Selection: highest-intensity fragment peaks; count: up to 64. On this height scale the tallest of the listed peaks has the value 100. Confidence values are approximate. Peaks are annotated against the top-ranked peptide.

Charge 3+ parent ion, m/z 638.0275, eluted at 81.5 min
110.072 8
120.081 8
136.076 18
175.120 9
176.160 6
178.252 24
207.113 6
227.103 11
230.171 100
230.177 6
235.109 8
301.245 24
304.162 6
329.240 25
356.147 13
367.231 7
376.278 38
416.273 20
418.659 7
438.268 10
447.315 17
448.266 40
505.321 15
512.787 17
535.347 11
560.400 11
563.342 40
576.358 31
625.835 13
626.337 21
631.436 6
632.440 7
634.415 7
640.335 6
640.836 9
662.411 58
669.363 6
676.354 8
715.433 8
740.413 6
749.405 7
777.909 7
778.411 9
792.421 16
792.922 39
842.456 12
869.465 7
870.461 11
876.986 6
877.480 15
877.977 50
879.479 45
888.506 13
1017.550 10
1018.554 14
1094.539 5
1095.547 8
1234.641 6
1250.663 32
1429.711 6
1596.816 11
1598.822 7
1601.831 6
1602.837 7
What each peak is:
| m/z | ion |
|---|---|
| 376.278 | y1 |
| 505.321 | y2 |
| 576.358 | y3 |
| 448.266 | y5^2+ |
| 512.787 | y6^2+ |
| 1250.663 | y8 |
| 625.835 | y8^2+ |
| 792.421 | y11^2+ |
| 329.240 | b1 |
| 416.273 | b2 |
| 563.342 | b3 |
| 662.411 | b4 |
| 888.506 | b6 |
| 1017.550 | b7 |
| 715.433 | y4-NH3 |
| 301.245 | a1 |
| 535.347 | a3 |
| 634.415 | a4 |
| 207.113 | SF-CO internal |
| 227.103 | PE internal |
| 235.109 | SF internal |
| 356.147 | PEE internal |
| 120.081 | Imm-F |
| 136.076 | Imm-Y |
| 230.171 | tag ion |
Candidate: (tmt)-VSFVPEEYRAEK(tmt), firm
Formula: C82[13C]8H140N18[15N]2O25
Explained intensity: 56%
Bonds covered: 9 of 11
Source protein: uroporphyrinogen-III C-methyltransferase (Dhaf_3353, B8G2M1)
Residues: 358-369
Protein's organism: Desulfitobacterium hafniense
Measured neutral mass: 1911.061 Da

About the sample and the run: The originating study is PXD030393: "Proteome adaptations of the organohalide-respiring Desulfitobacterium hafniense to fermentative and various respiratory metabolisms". The origin of the sample is Desulfitobacterium hafniense DCB-2. Experimental condition: strain: DCB-2; material: cells; extract: OFF-Gel peptide fraction; fraction: 03. The peptides come from proteins digested with trypsin. Instrument: Orbitrap Fusion Lumos (fragmentation by HCD).